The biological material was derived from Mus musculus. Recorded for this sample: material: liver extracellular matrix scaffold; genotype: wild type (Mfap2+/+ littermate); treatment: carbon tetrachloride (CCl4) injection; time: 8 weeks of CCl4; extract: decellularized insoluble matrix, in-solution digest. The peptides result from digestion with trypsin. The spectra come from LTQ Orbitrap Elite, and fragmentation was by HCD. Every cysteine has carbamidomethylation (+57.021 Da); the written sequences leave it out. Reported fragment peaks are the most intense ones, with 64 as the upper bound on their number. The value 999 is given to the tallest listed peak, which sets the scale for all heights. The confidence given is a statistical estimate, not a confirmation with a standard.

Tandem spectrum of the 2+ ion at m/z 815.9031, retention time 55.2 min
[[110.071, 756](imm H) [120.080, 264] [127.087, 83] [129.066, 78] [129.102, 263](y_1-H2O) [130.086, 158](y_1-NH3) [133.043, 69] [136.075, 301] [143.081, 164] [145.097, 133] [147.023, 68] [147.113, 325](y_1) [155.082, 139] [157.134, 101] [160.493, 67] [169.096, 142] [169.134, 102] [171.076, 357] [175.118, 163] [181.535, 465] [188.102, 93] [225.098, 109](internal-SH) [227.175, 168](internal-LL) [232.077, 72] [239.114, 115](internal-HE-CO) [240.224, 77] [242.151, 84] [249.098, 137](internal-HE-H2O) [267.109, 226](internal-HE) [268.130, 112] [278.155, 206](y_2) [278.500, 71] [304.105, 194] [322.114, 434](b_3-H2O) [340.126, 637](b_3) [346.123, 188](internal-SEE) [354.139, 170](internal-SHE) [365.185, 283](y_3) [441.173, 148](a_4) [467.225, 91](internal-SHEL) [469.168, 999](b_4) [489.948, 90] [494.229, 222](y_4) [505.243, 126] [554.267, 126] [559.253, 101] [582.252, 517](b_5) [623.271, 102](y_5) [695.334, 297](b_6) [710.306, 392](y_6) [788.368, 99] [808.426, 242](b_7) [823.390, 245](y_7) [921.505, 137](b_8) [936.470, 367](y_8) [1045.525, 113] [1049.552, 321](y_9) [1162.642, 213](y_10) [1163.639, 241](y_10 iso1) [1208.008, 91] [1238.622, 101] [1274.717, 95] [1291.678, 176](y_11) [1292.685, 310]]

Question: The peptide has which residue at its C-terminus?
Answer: Lysine, written K.

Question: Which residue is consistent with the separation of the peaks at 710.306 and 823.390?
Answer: Measured gap 113.084 versus residue mass 113.084: a match to leucine or isoleucine (L/I).

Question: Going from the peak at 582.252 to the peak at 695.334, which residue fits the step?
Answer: The separation is 113.082, consistent with leucine or isoleucine (L/I) at residue mass 113.084.

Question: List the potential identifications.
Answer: DSHELLLLSEESMK
P(correct): 0.99

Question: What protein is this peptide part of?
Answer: Neutrophil cytosol factor 2 (Ncf2, O70145), residues 397 to 410.